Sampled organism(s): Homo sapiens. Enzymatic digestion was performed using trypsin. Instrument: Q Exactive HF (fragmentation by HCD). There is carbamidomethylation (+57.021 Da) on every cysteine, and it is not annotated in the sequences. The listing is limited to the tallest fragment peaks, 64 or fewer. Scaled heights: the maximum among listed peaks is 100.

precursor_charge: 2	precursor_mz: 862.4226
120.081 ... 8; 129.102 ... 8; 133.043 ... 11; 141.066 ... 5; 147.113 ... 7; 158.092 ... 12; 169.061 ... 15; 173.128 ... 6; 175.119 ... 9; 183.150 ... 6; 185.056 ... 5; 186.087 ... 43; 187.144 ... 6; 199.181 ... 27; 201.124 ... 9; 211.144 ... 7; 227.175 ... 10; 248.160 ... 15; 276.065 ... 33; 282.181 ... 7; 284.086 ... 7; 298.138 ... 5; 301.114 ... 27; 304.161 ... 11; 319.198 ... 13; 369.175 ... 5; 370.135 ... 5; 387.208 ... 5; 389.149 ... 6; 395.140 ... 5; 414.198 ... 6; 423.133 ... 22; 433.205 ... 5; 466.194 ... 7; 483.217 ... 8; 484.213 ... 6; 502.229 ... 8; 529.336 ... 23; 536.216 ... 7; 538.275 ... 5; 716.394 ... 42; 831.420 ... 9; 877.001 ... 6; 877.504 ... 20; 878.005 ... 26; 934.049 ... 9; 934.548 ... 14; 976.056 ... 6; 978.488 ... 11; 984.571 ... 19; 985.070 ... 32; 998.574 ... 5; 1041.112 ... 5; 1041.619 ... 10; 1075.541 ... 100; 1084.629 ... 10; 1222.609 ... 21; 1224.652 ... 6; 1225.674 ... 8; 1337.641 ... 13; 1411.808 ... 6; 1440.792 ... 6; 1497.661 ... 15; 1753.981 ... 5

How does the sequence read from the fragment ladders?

Precursor (2+) at m/z 862.4226: neutral mass 1722.831 Da.

Beginning at water plus a proton (19.018), read the y ions from the C-terminus:
y1 175.119: +156.101 = R
y2 304.161: +129.042 = E
y3 433.205: +129.044 = E
y? 716.394: +283.189 = an open gap
y? 831.420: +115.026 = D
y? 978.488: +147.068 = F
y? 1075.541: +97.053 = P
y? 1222.609: +147.068 = F
y? 1337.641: +115.032 = D
y? 1497.661: +160.020 = C(+57.02)
From the final y ion to the full peptide (MH+): 226.18 = a mass that would fit L/I + L/I

From the N-terminus, the b series, with one proton (1.007) as its origin:
b2 227.175: +226.168 = a mass that would fit L/I + L/I
b3 387.208: +160.033 = C(+57.02)
b4 502.229: +115.021 = D

These steps get as far as [226.168]CDFPFD[283.189]EER, leaving the gaps open.

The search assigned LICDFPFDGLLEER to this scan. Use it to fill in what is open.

LI weighs 226.168, for the gap of 226.168.
GLL weighs 283.190, for the gap of 283.189.
Peptide mass: 1722.829 Da (calculated).

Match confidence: almost certain
Fragment matches: 175.119 = y1, 304.161 = y2, 433.205 = y3, 716.394 = y6, 831.420 = y7, 978.488 = y8, 1075.541 = y9, 538.275 = y9++, 1222.609 = y10, 1337.641 = y11, 1497.661 = y12, 227.175 = b2, 387.208 = b3, 502.229 = b4, 158.092 = y1-NH3, 199.181 = a2, 389.149 = ICD internal, 423.133 = CDF internal, 536.216 = ICDF internal, 120.081 = immonium F, 133.043 = immonium C(cam)